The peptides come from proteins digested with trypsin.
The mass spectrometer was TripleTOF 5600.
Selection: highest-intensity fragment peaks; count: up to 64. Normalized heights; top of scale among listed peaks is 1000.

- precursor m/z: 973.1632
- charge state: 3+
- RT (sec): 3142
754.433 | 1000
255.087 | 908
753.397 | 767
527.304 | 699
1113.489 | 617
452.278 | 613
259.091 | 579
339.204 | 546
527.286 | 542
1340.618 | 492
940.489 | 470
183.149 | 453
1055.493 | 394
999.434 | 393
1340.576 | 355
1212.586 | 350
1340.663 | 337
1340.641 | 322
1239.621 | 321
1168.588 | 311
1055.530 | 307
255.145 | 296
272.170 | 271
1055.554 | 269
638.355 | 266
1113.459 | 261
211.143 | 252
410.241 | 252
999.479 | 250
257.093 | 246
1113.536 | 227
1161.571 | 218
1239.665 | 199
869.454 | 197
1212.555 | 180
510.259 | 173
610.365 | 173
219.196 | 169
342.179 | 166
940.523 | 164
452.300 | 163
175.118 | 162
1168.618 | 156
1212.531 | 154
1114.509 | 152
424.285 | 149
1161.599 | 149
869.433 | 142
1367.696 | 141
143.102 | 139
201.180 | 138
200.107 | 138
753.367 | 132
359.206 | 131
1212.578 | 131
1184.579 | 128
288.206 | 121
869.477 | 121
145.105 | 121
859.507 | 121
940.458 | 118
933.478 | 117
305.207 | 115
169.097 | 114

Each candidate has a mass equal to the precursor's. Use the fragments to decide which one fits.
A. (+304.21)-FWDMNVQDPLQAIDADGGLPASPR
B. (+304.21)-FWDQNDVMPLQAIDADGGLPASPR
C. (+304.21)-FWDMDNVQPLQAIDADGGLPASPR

Option C, (+304.21)-FWDMDNVQPLQAIDADGGLPASPR. The matched b and y ions number 15 for A, 15 for B and 17 for C.

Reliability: 99%
Peak assignments: 169.097 [int PA], 175.118 [y1], 183.149 [int PL-28], 211.143 [int PL], 255.145 [y2-17], 272.170 [y2], 342.179 [y3-17], 359.206 [y3], 424.285 [a1], 452.278 [b1], 510.259 [y5-17], 527.286 [y5], 610.365 [a2], 638.355 [b2], 753.397 [b3], 754.433 [y8], 869.454 [y9], 940.489 [y10], 999.434 [b5], 1055.530 [y11], 1113.489 [b6], 1168.588 [y12], 1212.555 [b7], 1239.621 [y13], 1340.618 [b8], 1367.696 [y14]